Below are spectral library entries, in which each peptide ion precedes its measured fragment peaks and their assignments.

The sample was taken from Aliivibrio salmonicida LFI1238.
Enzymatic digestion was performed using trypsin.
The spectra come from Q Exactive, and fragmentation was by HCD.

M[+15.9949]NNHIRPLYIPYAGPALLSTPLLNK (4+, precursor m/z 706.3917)
199.1802 15 int. LL-CO,
201.1230 6 int. LS,
209.0918 6,
211.1438 34 int. PL,
213.1594 4,
226.1183 22 int. AGP,
227.1751 13 int. LL,
233.1281 21 int. PY-CO,
240.1701 5,
244.1285 7 y2-NH3,
260.1964 5,
261.1231 13 int. PY,
261.1552 27 y2,
268.1288 5,
268.1650 7,
274.1029 5,
282.1808 11 int. PAL,
294.1804 6,
296.1967 5,
297.1553 5 int. AGPA,
300.1547 7,
311.2068 4,
324.2276 21 int. PLL,
332.1600 18 int. PYA,
336.2278 5,
339.2022 5 int. GPAL,
356.2169 11,
371.2280 5,
374.2392 23 y3,
381.2128 4,
381.2493 8,
389.1813 22 int. PYAG,
395.2646 7 int. PALL,
399.2231 7 int. LSTP,
438.2709 9 int. PLLN,
439.2515 5,
445.2760 13,
476.2879 4,
487.3238 5 y4,
494.2969 6,
494.3339 8,
496.7575 7 b8++,
513.1870 6 b4,
516.3152 12,
529.2769 8,
557.2712 13 int. PYAGPA,
564.2926 6,
565.3703 5,
567.3478 7 y5-NH3,
578.2897 33 b9++,
584.3761 66 y5,
587.3500 9,
602.8324 4,
620.8368 11,
626.2729 5 b5,
634.8312 71 b10++,
667.4133 4 y6-H2O,
683.3571 18 b11++,
685.4230 22 y6,
688.3972 11,
719.4098 11,
727.4088 7,
729.3834 5,
745.4194 39,
750.8916 9,
764.8889 36 b12++,
772.4549 61 y7,
773.2973 8,
779.9099 11,
782.3702 8 b6,
791.3030 6,
796.9186 7,
800.4078 28 b13++,
826.4758 5,
828.9182 100 b14++,
844.4877 15,
846.4124 43,
877.9472 5,
881.4652 6,
885.5388 34 y8,
886.3795 6,
898.9644 8,
912.9634 33 b16++,
915.5264 6,
917.4491 18,
954.4924 29,
956.5046 22,
969.5070 6 b17++,
998.6238 12 y9,
1030.5333 14,
1069.6619 6 y10,
1090.4519 16,
1143.6205 8,
1155.5720 8 b9,
1176.6625 7,
1204.6567 12 b10-CH4SO,
1240.6659 17 a10,
1268.6559 54 b10,
1599.8053 4 b13,
1656.8331 4 b14
Est. probability: 99%

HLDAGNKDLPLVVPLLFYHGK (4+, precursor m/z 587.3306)
169.1334 13 int. VP-CO,
171.1127 16,
173.1284 7,
175.1189 20,
178.1338 10,
183.1491 94 int. LP-CO,
185.1647 7,
195.0875 16 int. HG,
197.1284 11 int. VP,
199.1804 8 int. LL-CO,
201.1233 14 int. LD-CO,
204.1341 21 y2,
207.1126 14,
211.1440 100 int. LP,
218.1498 9,
223.1551 37 a2,
226.1183 8,
227.1751 8 int. LL,
228.1700 7,
229.1183 7 int. LD,
233.1646 20 int. LF-CO,
235.1079 10,
240.1343 7,
251.1220 8,
251.1500 61 b2,
261.1599 10 int. LF,
263.1022 10,
267.1490 7,
273.1345 7 int. YH-CO,
283.1436 7,
301.1294 18 int. YH,
310.2122 27 int. PLV,
318.6252 9,
323.1829 11 y3-H2O,
324.2279 22 int. LPL,
332.1237 10,
341.1930 60 y3,
348.1667 12 b3-H2O,
350.1344 7,
366.1768 15 b3,
368.1597 13,
417.6936 27 b8-NH3++,
426.2036 15 b8++,
437.2139 9 b4,
448.1979 14 int. FYH,
469.2188 9,
471.2970 10 int. PLLF,
473.7618 10,
475.2896 8,
482.7459 45 b9++,
487.2985 17,
487.7764 31 y8++,
494.2362 9 b5,
504.2561 32 y4,
508.2693 10,
509.7706 7,
510.2686 13,
522.2682 6 b10-H2O++,
531.2723 31 b10++,
558.2993 9,
561.2792 8 int. LFYH,
573.8170 36,
579.3088 7,
580.8062 24,
600.3834 15,
604.3290 7,
605.3386 11,
608.2782 13 b6,
614.8372 7,
623.3509 50,
625.3049 10,
634.3607 7 int. PLLFY,
637.3492 38 b12++,
651.3245 42 y5,
658.3253 7,
658.8295 8,
659.3312 8,
672.8831 7,
681.4648 13,
685.4250 7,
686.8835 10 b13++,
703.4002 8,
736.3727 9 b7,
736.4349 13,
764.4083 61 y6,
766.4055 6,
771.4184 16 int. PLLFYH,
818.4256 14,
833.3871 7 b8-H2O,
836.4991 7,
851.3997 12 b8,
876.4500 7,
877.4934 26 y7,
950.4681 8,
964.4836 21 b9,
974.5455 93 y8,
981.4881 16,
1023.5486 7,
1063.5516 10,
1073.6171 7 y9
Est. probability: 99%